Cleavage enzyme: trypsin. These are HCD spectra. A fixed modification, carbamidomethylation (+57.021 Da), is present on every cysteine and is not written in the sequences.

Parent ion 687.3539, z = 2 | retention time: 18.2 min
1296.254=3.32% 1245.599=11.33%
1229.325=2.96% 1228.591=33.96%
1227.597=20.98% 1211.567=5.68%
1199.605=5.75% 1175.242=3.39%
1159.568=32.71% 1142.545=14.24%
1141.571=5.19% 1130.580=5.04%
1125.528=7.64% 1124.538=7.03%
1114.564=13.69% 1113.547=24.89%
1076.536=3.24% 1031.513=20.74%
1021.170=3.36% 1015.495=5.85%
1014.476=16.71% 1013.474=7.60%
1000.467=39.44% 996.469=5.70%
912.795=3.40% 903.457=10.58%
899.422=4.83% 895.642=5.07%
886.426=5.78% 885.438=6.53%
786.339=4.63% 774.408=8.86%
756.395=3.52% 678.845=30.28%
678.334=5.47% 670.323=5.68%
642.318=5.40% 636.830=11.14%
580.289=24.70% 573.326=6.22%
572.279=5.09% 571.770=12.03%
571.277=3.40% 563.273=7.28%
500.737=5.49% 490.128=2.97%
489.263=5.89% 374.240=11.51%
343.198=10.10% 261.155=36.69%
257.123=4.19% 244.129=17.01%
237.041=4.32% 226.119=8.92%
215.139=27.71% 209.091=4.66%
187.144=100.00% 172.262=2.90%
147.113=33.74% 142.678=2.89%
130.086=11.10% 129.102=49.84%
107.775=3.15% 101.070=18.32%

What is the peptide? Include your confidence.
TLQQEREDLNK
P(correct): 0.99
Next best: none

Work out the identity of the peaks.
101.070 [Q immonium], 129.102 [y1-H2O], 130.086 [y1-NH3], 147.113 [y1], 187.144 [a2], 215.139 [b2], 244.129 [y2-NH3], 257.123 [int QQ], 261.155 [y2], 343.198 [b3], 374.240 [y3], 489.263 [y4], 500.737 [b8 2+], 571.277 [y9-H2O 2+], 571.770 [y9-NH3 2+], 580.289 [y9 2+], 636.830 [y10 2+], 678.845 [precursor-NH3 2+], 756.395 [b6], 774.408 [y6], 885.438 [b7], 886.426 [y7-NH3], 903.457 [y7], 1000.467 [b8], 1014.476 [y8-NH3], 1031.513 [y8], 1113.547 [b9], 1141.571 [y9-H2O], 1142.545 [y9-NH3], 1159.568 [y9], 1199.605 [a10], 1227.597 [b10]

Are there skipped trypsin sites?
1 left uncut: after R6.

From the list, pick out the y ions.
y1, y2, y3, y4, y6, y7, y8, y9 and y10.